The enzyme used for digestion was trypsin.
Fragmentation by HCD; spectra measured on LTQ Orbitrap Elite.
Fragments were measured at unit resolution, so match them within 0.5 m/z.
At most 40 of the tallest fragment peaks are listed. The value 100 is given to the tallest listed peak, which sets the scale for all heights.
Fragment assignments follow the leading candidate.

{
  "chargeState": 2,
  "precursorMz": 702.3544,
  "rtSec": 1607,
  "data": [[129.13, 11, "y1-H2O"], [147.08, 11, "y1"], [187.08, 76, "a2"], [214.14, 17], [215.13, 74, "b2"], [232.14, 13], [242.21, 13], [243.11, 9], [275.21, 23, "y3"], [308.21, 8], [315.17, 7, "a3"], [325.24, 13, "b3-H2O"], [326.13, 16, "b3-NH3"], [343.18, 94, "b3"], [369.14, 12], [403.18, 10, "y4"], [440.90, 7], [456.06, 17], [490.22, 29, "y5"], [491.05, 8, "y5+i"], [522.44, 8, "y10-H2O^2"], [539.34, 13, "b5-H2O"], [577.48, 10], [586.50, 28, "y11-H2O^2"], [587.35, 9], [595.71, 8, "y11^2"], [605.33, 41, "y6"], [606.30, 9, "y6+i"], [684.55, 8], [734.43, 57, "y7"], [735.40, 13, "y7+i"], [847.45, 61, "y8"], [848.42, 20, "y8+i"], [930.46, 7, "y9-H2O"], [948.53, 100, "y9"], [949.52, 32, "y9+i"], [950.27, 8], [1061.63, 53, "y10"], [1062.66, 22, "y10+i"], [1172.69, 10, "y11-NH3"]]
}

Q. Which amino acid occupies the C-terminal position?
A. Lysine (K).

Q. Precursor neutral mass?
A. 1402.694 Da, obtained as 2 × (m/z − 1.00728).

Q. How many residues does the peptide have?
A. A total of 13 residues.

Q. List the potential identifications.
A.
- DVQLTLEDSQGAK [99%]

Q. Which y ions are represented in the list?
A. y1, y3, y4, y5, y6, y7, y8, y9, y10 and y11.

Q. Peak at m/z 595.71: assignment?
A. m/z 595.71 = y11^2; the last 11 residues (QLTLEDSQGAK), charge 2+.